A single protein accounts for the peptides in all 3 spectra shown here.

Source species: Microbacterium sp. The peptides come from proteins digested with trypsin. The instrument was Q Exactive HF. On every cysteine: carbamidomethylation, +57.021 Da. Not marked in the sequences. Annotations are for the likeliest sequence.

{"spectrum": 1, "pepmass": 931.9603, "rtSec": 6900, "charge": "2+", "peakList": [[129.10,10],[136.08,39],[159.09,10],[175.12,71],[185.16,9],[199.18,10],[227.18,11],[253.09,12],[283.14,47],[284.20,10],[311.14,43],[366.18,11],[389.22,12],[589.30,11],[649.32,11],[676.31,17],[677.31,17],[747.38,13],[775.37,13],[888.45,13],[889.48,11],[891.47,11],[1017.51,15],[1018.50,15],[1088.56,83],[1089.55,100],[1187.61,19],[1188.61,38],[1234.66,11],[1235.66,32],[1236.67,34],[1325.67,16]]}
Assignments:
175.12  y_1 +R
389.22  y_3 +VD
589.30  y_5 +AE
888.45  y_7 +WI
1017.51  y_8 +E
1088.56  y_9 +A
1187.61  y_10 +V
311.14  b_2 +YF
676.31  b_5 +LDH
775.37  b_6 +V
283.14  a_2
747.38  a_6
253.09  int(DH)
366.18  int(LDH)
136.08  imm. Y
159.09  imm. W
Peptide call: YFLDHVAEWIAEVDR
Reliability: 99%

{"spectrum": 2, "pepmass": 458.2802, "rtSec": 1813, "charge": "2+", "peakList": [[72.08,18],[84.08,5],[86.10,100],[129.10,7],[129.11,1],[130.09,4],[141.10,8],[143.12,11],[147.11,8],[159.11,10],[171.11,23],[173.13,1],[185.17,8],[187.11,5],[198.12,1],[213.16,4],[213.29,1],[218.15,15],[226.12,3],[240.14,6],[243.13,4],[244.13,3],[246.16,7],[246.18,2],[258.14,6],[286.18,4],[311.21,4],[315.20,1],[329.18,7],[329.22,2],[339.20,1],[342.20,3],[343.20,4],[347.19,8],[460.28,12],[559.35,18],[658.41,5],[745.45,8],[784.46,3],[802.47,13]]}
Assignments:
147.11  y_1 +K
218.15  y_2 +A
347.19  y_3 +E
460.28  y_4 +I
559.35  y_5 +V
658.41  y_6 +V
745.45  y_7 +S
802.47  y_8 +G
171.11  b_2 +LG
258.14  b_3 +S
129.10  y_1-H2O
130.09  y_1-NH3
329.18  y_3-H2O
784.46  y_8-H2O
240.14  b_3-H2O
339.20  b_4-H2O
143.12  a_2
159.11  int(SV-CO)
185.17  int(VI-CO)
187.11  int(SV)
213.16  int(VI)
226.12  int(GSV-H2O)
243.13  int(IE)
244.13  int(GSV)
286.18  int(SVV)
342.20  int(VIE)
343.20  int(GSVV)
72.08  imm. V
84.08  imm. K-NH3
86.10  imm. L/I
Peptide call: LGSVVIEAK
Reliability: 99%

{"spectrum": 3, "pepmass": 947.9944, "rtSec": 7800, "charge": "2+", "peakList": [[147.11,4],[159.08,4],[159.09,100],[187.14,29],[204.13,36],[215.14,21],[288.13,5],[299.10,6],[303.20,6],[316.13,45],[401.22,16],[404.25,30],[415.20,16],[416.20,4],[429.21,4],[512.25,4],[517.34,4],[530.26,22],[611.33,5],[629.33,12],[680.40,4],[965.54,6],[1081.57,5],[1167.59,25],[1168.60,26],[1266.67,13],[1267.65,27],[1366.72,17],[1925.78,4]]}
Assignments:
147.11  y_1 +K
204.13  y_2 +G
303.20  y_3 +V
404.25  y_4 +T
517.34  y_5 +I
680.40  y_6 +Y
965.54  y_9 +GLD
1167.59  y_11 +SD
1266.67  y_12 +V
215.14  b_2 +TL
401.22  b_3 +W
530.26  b_4 +E
629.33  b_5 +V
512.25  b_4-H2O
611.33  b_5-H2O
187.14  a_2
288.13  int(WE-CO)
316.13  int(WE)
415.20  int(WEV)
429.21  int(LWE)
159.09  imm. W
Peptide call: TLWEVVSDGLDYITVGK
Reliability: 99%

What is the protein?
Energy-dependent translational throttle protein EttA (ettA, A0ACD4B1E5, Microbacterium maritypicum).

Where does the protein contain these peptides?
YFLDHVAEWIAEVDR (218-232), LGSVVIEAK (318-326), TLWEVVSDGLDYITVGK (402-418).

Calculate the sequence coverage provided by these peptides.
Coverage 7% (41/559 residues).